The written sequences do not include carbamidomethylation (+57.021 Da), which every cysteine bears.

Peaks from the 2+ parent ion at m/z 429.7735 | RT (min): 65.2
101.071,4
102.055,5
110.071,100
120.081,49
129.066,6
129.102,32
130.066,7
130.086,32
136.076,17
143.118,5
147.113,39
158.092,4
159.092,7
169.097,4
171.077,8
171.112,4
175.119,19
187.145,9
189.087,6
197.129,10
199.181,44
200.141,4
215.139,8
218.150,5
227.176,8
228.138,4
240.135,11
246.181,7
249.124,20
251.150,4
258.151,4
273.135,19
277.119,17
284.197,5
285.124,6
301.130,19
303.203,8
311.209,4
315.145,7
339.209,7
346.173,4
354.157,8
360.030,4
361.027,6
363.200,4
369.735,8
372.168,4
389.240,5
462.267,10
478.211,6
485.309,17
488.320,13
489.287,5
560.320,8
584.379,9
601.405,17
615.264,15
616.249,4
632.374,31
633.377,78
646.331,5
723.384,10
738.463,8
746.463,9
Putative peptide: LIGIVTSR [0.98]
Chemical formula: C38H71N11O11
Monoisotopic mass: 857.5335 Da
Precursor mass error: -1.2 ppm
Explained intensity: 15%
Cleavages seen: 5 of 7
From protein: Inosine-5'-monophosphate dehydrogenase (A0A8R1WKZ1)
Organism: Bombyx mori
Fragment annotation: 175.119 is y1; 363.200 is y3; 462.267 is y4; 632.374 is y6; 227.176 is b2; 284.197 is b3; 158.092 is y1-NH3; 346.173 is y3-NH3; 199.181 is a2

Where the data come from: The material is from Bombyx mori. Cryo-milled whole animals lysed in LDS/DTT, short NuPAGE gel run, in-gel trypsin digestion, C18 StageTips; 50 cm C18 nanoLC, Orbitrap Exploris 480, positive mode, top-20 DDA; MaxQuant LFQ. Recorded for this sample: material: whole animal; time: egg, freshly laid (white); stage: egg. Proteins were proteolysed with trypsin. Fragmentation was carried out by HCD, with Orbitrap Exploris 480 as the instrument.